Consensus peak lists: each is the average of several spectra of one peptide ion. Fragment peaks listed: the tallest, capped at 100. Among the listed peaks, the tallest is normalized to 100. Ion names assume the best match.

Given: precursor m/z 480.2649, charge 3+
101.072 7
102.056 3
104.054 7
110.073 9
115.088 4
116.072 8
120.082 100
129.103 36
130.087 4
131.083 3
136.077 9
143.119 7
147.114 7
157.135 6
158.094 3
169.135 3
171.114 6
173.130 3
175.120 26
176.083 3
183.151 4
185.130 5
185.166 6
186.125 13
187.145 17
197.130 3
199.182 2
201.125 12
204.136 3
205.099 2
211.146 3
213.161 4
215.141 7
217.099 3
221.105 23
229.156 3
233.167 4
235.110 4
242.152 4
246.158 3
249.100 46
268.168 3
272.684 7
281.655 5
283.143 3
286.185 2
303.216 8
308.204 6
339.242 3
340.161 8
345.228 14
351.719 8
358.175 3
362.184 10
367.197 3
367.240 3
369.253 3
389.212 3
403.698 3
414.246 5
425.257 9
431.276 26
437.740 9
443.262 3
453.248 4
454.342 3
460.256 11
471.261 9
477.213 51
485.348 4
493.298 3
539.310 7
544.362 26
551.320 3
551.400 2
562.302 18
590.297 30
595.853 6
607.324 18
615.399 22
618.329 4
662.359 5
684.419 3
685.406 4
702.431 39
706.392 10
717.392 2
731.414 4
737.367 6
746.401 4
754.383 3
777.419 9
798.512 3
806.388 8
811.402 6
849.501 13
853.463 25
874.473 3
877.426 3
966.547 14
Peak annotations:
Imm-Q: 101.07
Imm-H: 110.07
Imm-F: 120.08
int AL-CO: 157.14
y1-NH3: 158.09
y1: 175.12
int AL: 185.13
int FS-H2O: 217.10
a2: 221.11
int FS: 235.11
int LQ: 242.15
b2: 249.10
y4++: 272.68
y2: 303.22
y5++: 308.20
y6++: 351.72
b3: 362.18
b7-H2O++: 403.70
y3-NH3: 414.25
y7++: 425.26
y3: 431.28
y11+++: 443.26
b4: 477.21
y9++: 539.31
y4: 544.36
a5: 562.30
b5: 590.30
y10++: 595.85
y5: 615.40
y6-H2O: 684.42
y6-NH3: 685.41
y6: 702.43
b6: 737.37
b7-H2O: 806.39
y7: 849.50
b8-H2O: 877.43
Leading candidate: Q(-17.03)HLDIFSALQKR
ID confidence: 99%
Modifications: cyclisation to pyroglutamate on Q1
Chemical formula: C65H103N19O18
Theoretical neutral mass: 1437.7728 Da
Share of listed intensity explained: 58%
Protein match: HTH-type transcriptional repressor RspR (rspR, P0ACM2)
Protein positions: 183-194
Taxon: Escherichia coli
Order not shown by the fragments: none

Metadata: Taxonomy: Escherichia coli. Fragment ions were generated by HCD.